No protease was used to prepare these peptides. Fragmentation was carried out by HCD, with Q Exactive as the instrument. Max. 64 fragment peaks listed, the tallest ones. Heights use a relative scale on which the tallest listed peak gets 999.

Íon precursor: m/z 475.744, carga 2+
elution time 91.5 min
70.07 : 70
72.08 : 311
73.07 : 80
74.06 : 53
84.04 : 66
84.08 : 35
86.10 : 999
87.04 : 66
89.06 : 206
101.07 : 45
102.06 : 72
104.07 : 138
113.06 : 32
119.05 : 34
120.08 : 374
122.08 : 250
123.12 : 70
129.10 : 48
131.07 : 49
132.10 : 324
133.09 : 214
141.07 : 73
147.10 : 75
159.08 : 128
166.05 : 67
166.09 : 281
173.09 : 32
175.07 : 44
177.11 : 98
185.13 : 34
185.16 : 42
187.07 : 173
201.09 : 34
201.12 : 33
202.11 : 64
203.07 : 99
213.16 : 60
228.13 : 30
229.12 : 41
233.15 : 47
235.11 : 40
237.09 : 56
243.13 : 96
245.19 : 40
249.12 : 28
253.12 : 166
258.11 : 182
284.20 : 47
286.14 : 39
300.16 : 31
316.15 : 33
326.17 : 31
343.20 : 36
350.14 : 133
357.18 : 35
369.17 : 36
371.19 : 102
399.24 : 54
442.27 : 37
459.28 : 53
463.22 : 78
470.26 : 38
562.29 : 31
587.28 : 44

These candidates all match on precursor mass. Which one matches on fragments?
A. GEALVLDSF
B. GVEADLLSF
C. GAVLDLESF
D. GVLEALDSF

A. Matched b and y ions: 6 for A, 4 for B, 3 for C and 3 for D.

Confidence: confident
Fragment assignments:
- 86.10: imm. L/I
- 120.08: imm. F
- 72.08: imm. V
- 166.09: y1
- 258.11: b3
- 187.07: b2
- 253.12: y2
- 350.14: y3-18
- 159.08: a2
- 371.19: b4
- 203.07: internal DS
- 463.22: y4-18
- 102.06: imm. E
- 84.04: imm. E-18
- 213.16: internal LV
- 284.20: internal ALV
- 175.07: internal DS-28
- 185.16: internal LV-28
- 229.12: internal LD
- 235.11: y2-18
- 470.26: b5
- 442.27: a5
- 343.20: a4
- 185.13: internal AL
- 201.09: internal EA
- 201.12: internal LD-28
- 316.15: internal LDS
- 173.09: internal EA-28
- 562.29: y5-18